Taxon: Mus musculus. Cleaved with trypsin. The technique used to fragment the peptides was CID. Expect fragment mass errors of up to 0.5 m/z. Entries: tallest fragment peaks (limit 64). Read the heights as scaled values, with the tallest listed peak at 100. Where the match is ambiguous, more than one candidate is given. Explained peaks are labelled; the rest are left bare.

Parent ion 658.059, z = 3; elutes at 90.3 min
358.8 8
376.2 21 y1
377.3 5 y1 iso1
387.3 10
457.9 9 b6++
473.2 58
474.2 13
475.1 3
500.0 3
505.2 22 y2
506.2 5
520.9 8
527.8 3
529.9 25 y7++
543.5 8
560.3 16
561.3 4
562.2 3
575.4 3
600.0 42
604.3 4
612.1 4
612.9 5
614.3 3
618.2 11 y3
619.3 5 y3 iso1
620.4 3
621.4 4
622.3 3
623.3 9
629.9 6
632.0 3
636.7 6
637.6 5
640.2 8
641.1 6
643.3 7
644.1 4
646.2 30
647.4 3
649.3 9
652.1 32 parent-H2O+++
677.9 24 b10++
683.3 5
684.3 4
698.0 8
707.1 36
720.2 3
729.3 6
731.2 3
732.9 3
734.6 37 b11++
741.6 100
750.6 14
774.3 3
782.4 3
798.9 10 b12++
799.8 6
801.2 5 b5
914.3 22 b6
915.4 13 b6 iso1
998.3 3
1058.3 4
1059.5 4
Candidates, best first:
* [+229.1629]-SEEILIPTEIIEK[+229.1629] 0.99
Modifications: a TMT 6/10/11-plex tag on the N-terminus and a TMT 6/10/11-plex tag on K13 | Chemical formula: C84[13C]8H156N16[15N]2O28 | Theoretical neutral mass: 1971.1546 Da | Explained intensity: 32% | Source protein: C3H1-type domain-containing protein (Zc3h7a, Q3UBH9) | Organism: Mus musculus